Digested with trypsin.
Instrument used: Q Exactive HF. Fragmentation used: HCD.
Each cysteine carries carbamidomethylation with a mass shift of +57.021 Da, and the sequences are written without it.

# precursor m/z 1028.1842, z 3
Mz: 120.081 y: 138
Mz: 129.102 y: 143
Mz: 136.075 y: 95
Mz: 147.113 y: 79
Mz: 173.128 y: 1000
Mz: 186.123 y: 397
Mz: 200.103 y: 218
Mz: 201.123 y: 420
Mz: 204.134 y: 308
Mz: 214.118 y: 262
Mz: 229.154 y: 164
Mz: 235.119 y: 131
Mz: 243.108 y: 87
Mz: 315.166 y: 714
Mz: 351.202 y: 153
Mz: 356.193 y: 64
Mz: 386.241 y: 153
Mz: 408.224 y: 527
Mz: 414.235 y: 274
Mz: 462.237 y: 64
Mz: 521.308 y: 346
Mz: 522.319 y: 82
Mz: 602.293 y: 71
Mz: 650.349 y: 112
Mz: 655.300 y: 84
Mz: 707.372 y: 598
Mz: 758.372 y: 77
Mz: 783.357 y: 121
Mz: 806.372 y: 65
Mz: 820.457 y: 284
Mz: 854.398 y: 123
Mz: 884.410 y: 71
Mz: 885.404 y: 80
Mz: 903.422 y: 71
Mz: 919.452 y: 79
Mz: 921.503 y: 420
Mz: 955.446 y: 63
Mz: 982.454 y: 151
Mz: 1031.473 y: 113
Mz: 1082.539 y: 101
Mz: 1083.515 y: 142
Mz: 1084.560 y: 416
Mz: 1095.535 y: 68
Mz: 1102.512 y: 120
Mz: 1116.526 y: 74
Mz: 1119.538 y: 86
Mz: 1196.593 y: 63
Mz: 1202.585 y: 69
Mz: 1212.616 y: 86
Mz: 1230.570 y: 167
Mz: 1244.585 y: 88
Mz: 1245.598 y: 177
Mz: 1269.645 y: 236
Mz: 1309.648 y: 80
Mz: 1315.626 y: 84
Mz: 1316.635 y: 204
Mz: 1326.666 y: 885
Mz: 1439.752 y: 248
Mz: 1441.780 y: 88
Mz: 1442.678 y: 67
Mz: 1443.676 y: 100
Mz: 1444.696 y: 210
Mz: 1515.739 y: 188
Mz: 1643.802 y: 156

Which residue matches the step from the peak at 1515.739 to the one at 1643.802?
The residue matching the gap of 128.063 is glutamine (Q), residue mass 128.059.

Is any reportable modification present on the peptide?
No modifications to list.

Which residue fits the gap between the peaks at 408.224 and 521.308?
Observed difference: 113.084. Matching residue: leucine or isoleucine (L/I). Residue mass: 113.084.

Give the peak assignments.
y1+: 147.113
y2+: 204.134
y3+: 351.202
y4+: 408.224
y5+: 521.308
y6+: 650.349
y7+: 707.372
y8+: 820.457
y9+: 921.503
y10+: 1084.560
y11+: 1212.616
y12+: 1269.645
y13+: 1326.666
y14+: 1439.752
b2+: 201.123
b3+: 315.166
b4+: 414.235
b9+: 1082.539
b10+: 1245.598
b11+: 1316.635
b12+: 1444.696
b13+: 1515.739
b13++: 758.372
b14+: 1643.802
y1-H2O+: 129.102
y2-H2O+: 186.123
y13-NH3+: 1309.648
y22-NH3++: 1202.585
a2+: 173.128
a4+: 386.241
int. AQ: 200.103
int. VN: 214.118
int. PH: 235.119
int. GGQ: 243.108
int. QIGG: 356.193
int. NVFT: 462.237
int. PHWYA: 655.300
int. PHWYAQ: 783.357
immonium F: 120.081
immonium Y: 136.075

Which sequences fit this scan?
TVNVFTPHWYAQAQIGGQYTLGEIGFGK
ID confidence: firm

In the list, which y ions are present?
y1, y2, y3, y4, y5, y6, y7, y8, y9, y10, y11, y12, y13 and y14.